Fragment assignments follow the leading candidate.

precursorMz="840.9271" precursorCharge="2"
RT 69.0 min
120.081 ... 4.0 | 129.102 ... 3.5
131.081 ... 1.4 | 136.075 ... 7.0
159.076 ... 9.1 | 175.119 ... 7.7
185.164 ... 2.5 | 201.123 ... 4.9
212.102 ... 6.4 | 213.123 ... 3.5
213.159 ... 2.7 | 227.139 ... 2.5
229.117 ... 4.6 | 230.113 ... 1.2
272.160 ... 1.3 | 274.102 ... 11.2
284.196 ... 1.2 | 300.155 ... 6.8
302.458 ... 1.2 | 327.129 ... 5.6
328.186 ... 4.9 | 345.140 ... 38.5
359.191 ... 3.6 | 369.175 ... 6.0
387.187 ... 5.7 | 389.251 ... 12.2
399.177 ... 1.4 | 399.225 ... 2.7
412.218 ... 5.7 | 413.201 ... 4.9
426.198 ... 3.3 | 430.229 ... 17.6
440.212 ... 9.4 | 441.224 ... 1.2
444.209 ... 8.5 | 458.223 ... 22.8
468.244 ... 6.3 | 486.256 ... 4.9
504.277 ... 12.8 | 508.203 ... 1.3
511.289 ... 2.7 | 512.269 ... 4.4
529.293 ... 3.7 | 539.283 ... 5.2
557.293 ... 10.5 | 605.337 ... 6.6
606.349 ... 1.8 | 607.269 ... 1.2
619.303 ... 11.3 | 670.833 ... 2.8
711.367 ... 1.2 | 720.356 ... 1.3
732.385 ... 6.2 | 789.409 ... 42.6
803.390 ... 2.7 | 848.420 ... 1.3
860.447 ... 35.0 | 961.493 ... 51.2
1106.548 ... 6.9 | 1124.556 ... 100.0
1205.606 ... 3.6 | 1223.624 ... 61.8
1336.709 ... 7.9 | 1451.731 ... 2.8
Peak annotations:
| m/z | ion |
|---|---|
| 175.119 | y1 +R |
| 389.251 | y3 +TL |
| 504.277 | y4 +D |
| 619.303 | y5 +D |
| 732.385 | y6 +I |
| 789.409 | y7 +G |
| 860.447 | y8 +A |
| 961.493 | y9 +T |
| 1124.556 | y10 +Y |
| 1223.624 | y11 +V |
| 1336.709 | y12 +I |
| 1451.731 | y13 +D |
| 159.076 | b2 +AS |
| 230.113 | b3 +A |
| 345.140 | b4 +D |
| 458.223 | b5 +I |
| 557.293 | b6 +V |
| 720.356 | b7 +Y |
| 1106.548 | y10-H2O |
| 1205.606 | y11-H2O |
| 212.102 | b3-H2O |
| 327.129 | b4-H2O |
| 440.212 | b5-H2O |
| 539.283 | b6-H2O |
| 803.390 | b8-H2O |
| 131.081 | a2 |
| 430.229 | a5 |
| 529.293 | a6 |
| 185.164 | internal IV-CO |
| 201.123 | internal DI-CO |
| 213.159 | internal IV |
| 229.117 | internal DI |
| 274.102 | internal SAD |
| 300.155 | internal ADI |
| 328.186 | internal DIV |
| 387.187 | internal SADI |
| 399.225 | internal ADIV |
| 136.075 | imm(Y) |
Leading candidate: ASADIVYTAGIDDTLR (firm)
Mods: none
Molecular formula: C72H117N19O27
Calculated monoisotopic mass: 1679.8366 Da
Mass error: +1.8 ppm
Explained intensity: 86%
Bonds covered: 13 of 15
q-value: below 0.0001

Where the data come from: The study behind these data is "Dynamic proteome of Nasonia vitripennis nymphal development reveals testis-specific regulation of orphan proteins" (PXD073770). Sample source (organism): Nasonia vitripennis. Enzyme used for proteolysis: trypsin. Mass spectrometer: Q Exactive HF.